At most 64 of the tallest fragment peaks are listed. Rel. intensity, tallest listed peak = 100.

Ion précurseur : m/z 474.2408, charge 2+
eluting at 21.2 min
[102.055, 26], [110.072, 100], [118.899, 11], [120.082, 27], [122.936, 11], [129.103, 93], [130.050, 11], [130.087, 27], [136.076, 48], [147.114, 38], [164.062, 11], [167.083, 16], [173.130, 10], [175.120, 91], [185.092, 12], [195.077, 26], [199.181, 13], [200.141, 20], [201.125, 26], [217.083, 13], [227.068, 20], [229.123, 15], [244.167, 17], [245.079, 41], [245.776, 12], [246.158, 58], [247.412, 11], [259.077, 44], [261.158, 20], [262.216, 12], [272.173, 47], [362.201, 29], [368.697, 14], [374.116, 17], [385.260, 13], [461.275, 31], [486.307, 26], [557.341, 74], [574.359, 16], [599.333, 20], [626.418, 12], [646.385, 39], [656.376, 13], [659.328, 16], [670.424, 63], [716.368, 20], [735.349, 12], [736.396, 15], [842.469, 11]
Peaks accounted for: 147.11 = y1+ +K | 261.16 = y2+ +N | 362.20 = y3+ +T | 461.28 = y4+ +V | 574.36 = y5+ +I | 130.05 = b1+ +(ac)-S | 245.08 = b2+ +D | 374.12 = b3+ +E | 129.10 = y1-H2O+ | 130.09 = y1-NH3+ | 557.34 = y5-NH3+ | 227.07 = b2-H2O+ | 102.06 = a1+ | 217.08 = a2+
Assignment: (ac)-SDEIVTNK
ID confidence: 99%
Formula: C39H66N10O17; Error: +6.6 ppm; Intensity explained: 33%; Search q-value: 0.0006; Organism: Saccharomyces cerevisiae; Observed mass: 946.467 Da; Order not fixed by the main ion series: none

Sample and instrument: The origin of the sample is Saccharomyces cerevisiae. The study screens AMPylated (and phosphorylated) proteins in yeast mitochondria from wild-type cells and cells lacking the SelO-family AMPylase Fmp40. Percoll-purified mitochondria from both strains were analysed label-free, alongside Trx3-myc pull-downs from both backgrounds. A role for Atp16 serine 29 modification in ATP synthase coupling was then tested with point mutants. Experimental condition: material: mitochondria; genotype: wild type; method: Orbitrap Exploris 480, DDA positive mode. Proteolytic enzyme: trypsin. Fragmentation = HCD.